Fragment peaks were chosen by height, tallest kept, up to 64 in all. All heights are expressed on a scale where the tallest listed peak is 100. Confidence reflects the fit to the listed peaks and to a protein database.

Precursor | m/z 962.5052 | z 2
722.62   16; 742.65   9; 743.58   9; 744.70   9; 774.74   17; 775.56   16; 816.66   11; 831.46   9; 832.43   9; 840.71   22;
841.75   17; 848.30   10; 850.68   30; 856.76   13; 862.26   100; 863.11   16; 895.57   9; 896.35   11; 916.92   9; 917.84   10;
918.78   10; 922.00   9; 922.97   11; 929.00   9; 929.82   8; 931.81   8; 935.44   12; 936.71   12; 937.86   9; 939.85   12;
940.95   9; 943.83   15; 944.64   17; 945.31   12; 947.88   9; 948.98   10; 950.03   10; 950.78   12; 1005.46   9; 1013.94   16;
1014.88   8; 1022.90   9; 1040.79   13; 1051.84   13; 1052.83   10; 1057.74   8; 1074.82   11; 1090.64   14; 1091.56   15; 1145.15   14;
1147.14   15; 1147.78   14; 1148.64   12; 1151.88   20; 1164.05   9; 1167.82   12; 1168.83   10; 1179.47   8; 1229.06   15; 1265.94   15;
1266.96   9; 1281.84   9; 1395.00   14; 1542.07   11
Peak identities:
| m/z | ion |
|---|---|
| 722.62 | y6 |
| 850.68 | y7 +Q |
| 1151.88 | y10 +GMI |
| 1265.94 | y11 +N |
| 1395.00 | y12 +E |
| 1542.07 | y13 +F |
| 856.76 | y15^2+ +GL |
| 1074.82 | b10 |
| 1057.74 | b10-NH3 |
| 1266.96 | y11 isotope |
Assignment: LVGLFENGMIQSFIEAR - 0.90
Mods: none
Formula: C87H138N22O25S
Theoretical neutral mass: 1922.9924 Da
Precursor error: +1.8 ppm
Bonds covered: 7 of 16
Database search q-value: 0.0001
Order not fixed by the main ion series: L1-V2, G3-L4, G8-I10, S12-R17

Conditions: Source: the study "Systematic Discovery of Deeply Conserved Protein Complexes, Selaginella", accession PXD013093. Organism(s): Selaginella moellendorffii. The sample: run type: fraction series; material: green tissue; extract: native protein extract, size exclusion chromatography; fraction: SEC fraction 26. Proteolysis was carried out with trypsin. For these measurements the instrument was Orbitrap Fusion Lumos. Fragments were measured at unit resolution, so match them within 0.5 m/z.